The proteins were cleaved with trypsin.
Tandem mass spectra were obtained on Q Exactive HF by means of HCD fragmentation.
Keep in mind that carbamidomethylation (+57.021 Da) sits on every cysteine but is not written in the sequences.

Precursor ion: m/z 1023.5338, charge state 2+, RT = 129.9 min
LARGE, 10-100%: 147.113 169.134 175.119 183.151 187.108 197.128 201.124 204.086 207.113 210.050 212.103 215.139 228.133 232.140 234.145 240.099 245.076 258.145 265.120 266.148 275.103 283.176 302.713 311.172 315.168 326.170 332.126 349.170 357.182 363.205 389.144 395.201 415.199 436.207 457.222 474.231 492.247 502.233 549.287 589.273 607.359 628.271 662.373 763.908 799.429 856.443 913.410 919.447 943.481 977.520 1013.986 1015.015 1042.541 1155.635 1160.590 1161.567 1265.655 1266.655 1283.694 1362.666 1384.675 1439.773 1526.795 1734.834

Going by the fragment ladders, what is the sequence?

The precursor ion (m/z 1023.5338, charge 2+) has a neutral mass of 2045.053 Da.

y series read C-terminus first; origin at water plus a proton (19.018):
y1 147.113: +128.095 = K
y2 234.145: +87.032 = S
y3 349.170: +115.025 = D
y4 436.207: +87.037 = S
y5 549.287: +113.080 = L/I
y6 662.373: +113.086 = L/I
y7 799.429: +137.056 = H
y8 856.443: +57.014 = G
y9 943.481: +87.038 = S
y10 1042.541: +99.060 = V
y11 1155.635: +113.094 = L/I
y12 1283.694: +128.059 = Q
y14 1439.773: +156.079 = a gap (could be G + V, in either order)
y15 1526.795: +87.022 = S
Last y -> MH+ (whole peptide): 519.27 = residues left unassigned

Reading, N- to C-terminus: [519.27 Da]S[156.079 Da]QLVSGHLLSDSK (unresolved stretches are given as masses). Leu and Ile weigh the same, so both are written L.

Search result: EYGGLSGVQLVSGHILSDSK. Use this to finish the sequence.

Gap 519.27 -> EYGGL (519.233)
Gap 156.079 -> GV (156.090)
Its calculated mass is 2045.043 Da, and the precursor gives 2045.053.

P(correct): 99%
What each peak is:
147.113: y(1)
187.108: VS internal
201.124: LS internal
228.133: VQ internal
234.145: y(2)
258.145: GLS internal
265.120: a(2)
275.103: b(2)-H2O
315.168: GGLS internal
332.126: b(3)-H2O
349.170: y(3)
389.144: b(4)-H2O
395.201: SGHI internal
436.207: y(4)
502.233: b(5)-H2O
549.287: y(5)
662.373: y(6)
763.908: y(15) 2+
799.429: y(7)
856.443: y(8)
943.481: y(9)
1015.015: prec-NH3 2+
1042.541: y(10)
1155.635: y(11)
1266.655: y(12)-NH3
1283.694: y(12)
1384.675: b(14)
1439.773: y(14)
1526.795: y(15)